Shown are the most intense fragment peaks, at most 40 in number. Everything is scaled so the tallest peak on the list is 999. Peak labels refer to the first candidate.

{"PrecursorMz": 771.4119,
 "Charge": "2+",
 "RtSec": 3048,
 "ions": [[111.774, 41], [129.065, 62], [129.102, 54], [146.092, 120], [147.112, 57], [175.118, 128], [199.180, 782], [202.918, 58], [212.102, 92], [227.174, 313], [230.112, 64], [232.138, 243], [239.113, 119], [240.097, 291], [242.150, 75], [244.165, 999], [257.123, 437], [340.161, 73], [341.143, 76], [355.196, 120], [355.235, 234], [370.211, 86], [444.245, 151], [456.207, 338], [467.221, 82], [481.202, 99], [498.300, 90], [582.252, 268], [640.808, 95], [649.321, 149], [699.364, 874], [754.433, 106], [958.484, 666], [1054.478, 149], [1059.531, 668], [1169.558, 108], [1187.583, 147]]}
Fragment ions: 147.112 -> y1; 244.165 -> y2; 444.245 -> y4; 699.364 -> y7; 958.484 -> y10; 1059.531 -> y11; 1187.583 -> y12; 227.174 -> b2; 355.235 -> b3; 129.102 -> y1-H2O; 355.196 -> y3-H2O; 1169.558 -> y12-H2O; 649.321 -> y13-H2O²⁺; 199.180 -> a2; 212.102 -> internal QT-H2O; 230.112 -> internal QT; 242.150 -> internal IQ; 257.123 -> internal QQ; 456.207 -> internal PSAAE
Sequence: IIQQTGTTPSAAEPK, probability 99%
PTMs: none
Formula: C66H112N18O24
Explained intensity: 74%
Cleavages seen: 8 of 14
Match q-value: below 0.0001
Neutral mass: 1540.809 Da

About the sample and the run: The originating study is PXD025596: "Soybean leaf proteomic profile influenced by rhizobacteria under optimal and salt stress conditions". The sample under study is from Glycine max. Recorded for this sample: material: leaf; setting: growth chamber, vermiculite; time: 28 days after planting. Peptides were generated by digestion with trypsin. Instrument for these spectra: Q Exactive HF.